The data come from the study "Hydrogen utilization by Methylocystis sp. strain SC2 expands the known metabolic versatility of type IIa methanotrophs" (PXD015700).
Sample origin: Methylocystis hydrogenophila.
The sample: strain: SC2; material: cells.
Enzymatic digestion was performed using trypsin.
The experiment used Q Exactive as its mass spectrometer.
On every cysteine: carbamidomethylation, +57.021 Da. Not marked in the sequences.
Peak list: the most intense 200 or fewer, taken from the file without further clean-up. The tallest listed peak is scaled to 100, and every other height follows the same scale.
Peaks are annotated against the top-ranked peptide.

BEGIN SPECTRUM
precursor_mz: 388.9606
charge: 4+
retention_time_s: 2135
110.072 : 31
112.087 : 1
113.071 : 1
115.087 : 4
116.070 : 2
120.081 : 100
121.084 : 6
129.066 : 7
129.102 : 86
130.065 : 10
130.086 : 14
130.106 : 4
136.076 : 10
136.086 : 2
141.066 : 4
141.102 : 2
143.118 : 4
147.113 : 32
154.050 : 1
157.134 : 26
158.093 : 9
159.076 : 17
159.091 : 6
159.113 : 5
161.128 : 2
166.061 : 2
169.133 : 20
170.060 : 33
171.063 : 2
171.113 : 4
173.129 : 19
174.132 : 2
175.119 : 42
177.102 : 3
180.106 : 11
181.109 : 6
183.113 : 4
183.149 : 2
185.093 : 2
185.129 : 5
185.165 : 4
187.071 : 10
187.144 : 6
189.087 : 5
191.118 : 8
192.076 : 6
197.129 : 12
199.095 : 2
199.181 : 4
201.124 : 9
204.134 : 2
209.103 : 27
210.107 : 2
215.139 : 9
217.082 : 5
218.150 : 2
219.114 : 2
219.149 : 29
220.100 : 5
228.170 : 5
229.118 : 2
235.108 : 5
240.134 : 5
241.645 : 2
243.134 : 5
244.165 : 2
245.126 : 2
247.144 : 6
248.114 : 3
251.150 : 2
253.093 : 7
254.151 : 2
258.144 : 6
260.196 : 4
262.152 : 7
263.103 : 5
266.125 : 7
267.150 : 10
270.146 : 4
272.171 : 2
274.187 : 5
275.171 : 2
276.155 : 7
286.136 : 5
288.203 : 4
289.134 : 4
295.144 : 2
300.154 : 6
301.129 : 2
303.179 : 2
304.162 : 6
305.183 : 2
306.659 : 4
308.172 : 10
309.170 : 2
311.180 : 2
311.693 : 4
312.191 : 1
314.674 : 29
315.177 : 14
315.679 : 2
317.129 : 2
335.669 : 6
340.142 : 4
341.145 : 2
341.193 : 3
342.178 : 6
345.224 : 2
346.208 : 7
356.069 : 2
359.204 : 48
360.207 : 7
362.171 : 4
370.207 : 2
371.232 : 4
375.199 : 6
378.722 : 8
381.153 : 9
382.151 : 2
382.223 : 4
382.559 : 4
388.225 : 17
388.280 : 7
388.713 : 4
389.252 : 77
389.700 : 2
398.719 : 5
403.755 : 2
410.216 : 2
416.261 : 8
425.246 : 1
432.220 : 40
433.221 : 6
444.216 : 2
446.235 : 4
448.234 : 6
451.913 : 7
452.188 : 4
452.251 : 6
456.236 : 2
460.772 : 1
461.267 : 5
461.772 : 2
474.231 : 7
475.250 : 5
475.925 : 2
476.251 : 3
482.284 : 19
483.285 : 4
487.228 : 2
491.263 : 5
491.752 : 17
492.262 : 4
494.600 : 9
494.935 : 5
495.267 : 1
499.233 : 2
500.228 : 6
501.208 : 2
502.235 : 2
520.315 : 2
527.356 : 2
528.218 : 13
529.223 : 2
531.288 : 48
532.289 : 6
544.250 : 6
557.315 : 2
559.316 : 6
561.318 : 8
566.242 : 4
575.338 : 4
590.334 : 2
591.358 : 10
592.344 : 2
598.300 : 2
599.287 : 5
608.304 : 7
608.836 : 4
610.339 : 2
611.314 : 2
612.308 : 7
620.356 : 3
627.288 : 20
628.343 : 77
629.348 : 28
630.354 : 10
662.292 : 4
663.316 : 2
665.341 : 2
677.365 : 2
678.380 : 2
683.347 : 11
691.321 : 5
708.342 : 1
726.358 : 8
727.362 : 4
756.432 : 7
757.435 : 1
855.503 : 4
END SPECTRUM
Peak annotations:
175.119 y1+
304.162 y2+
375.199 y3+
432.220 y4+
531.288 y5+
628.343 y6+
314.674 y6++
756.432 y7+
378.722 y7++
855.503 y8+
608.836 y11++
677.365 y12++
451.913 y12+++
494.600 y14+++
129.066 b2+
452.188 b5+
309.170 b9+++
158.093 y1-NH3+
611.314 y6-NH3+
370.207 y7-NH3++
254.151 int. PVG
266.125 int. GAH
362.171 int. DFV
381.153 int. GAHD
499.233 int. HDFV
110.072 H immonium
112.087 R-NH3 immonium
120.081 F immonium
121.084 F immonium isotope
315.177 y6++ isotope
315.679 y6++ 2nd isotope
433.221 y4+ isotope
452.251 y12+++ isotope
494.935 y14+++ isotope
495.267 y14+++ 2nd isotope
532.289 y5+ isotope
629.348 y6+ isotope
630.354 y6+ 2nd isotope
757.435 y7+ isotope
Likeliest peptide: AGAHDFVVKPVGAER
Est. probability: 99%
Modifications: none | Formula: C69H109N21O20 | Mass error: -1.6 ppm | Intensity explained: 33% | Bond coverage: 13 of 14 | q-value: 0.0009 | Precursor neutral mass: 1551.813 Da | Order not fixed by the main ion series: F6-V7